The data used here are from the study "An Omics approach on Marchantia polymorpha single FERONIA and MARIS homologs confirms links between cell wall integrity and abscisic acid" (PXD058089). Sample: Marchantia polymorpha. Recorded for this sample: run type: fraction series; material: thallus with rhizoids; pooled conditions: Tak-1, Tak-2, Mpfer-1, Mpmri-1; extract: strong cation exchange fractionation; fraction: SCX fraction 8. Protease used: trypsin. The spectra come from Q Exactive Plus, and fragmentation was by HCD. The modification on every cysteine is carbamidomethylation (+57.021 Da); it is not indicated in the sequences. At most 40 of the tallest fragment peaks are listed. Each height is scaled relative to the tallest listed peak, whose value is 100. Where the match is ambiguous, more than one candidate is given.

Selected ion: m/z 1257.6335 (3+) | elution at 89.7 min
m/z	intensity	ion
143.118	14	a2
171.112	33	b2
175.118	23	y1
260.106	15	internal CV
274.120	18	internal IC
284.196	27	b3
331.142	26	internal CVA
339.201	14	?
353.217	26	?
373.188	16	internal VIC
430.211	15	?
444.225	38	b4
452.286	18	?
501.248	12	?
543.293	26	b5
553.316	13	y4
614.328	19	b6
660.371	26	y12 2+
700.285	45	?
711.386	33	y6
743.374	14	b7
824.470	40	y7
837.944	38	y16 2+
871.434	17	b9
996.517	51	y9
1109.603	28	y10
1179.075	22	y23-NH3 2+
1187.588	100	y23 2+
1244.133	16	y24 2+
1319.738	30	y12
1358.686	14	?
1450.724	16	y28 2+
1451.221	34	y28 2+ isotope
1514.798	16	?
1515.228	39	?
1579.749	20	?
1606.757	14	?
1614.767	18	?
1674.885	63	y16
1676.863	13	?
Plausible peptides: {"AVICVAEGAGQDLLPTNNGTDPSGNPILGDIGTHLQR": "90%"}
Modifications: only the fixed ones
Formula: C159H260N48O56S
Calculated monoisotopic mass: 3769.8694 Da
Cleavages seen: 17 of 36
Taxon: Marchantia polymorpha
Residues whose order the peaks leave open: A1-V2, G8-A9, G10-L13, P15-D21, P22-N25, P26-I27, G29-D30, G32-T33, H34-Q36